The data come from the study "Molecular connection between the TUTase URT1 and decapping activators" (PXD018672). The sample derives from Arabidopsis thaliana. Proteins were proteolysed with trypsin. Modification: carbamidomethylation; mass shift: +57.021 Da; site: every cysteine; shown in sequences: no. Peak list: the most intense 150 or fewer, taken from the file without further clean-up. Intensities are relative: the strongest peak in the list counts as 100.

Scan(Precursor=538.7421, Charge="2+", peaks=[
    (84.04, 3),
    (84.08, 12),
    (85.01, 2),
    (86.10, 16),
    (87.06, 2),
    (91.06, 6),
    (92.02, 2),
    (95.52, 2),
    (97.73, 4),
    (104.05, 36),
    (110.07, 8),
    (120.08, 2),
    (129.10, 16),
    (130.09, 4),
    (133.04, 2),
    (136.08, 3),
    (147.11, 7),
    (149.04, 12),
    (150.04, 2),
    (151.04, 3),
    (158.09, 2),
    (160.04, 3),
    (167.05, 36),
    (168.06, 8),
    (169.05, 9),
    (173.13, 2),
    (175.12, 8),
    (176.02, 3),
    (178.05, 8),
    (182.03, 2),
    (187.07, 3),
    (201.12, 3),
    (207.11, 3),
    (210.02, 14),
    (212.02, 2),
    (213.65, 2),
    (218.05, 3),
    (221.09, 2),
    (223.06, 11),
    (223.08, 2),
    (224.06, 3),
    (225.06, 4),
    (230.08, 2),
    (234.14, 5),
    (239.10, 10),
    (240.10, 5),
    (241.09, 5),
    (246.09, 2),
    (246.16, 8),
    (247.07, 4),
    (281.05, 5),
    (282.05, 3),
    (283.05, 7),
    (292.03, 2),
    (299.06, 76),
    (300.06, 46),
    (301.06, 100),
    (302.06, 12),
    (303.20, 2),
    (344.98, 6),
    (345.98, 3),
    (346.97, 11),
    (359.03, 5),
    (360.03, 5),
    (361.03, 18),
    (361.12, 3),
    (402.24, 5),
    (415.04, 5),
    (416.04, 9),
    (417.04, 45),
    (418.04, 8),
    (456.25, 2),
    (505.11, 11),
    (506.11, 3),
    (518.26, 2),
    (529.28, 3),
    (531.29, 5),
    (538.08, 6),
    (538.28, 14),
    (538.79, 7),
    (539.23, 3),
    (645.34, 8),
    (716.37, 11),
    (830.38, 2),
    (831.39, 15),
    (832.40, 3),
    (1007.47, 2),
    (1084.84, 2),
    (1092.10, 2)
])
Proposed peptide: GGMDANENLR (99%)
Formula: C41H69N15O17S
Theoretical neutral mass: 1075.4717 Da
Intensity explained: 15%
Bond coverage: 6 of 9
Fragment annotation: Imm-M = 104.05, Imm-L/I = 86.10, y7 = 831.39, y6 = 716.37, y1 = 175.12, y5 = 645.34, y4 = 531.29, y3 = 402.24, b4 = 361.12, y7+i = 832.40, Imm-E-H2O = 84.04, y1-NH3 = 158.09, b3 = 246.09, a2 = 87.06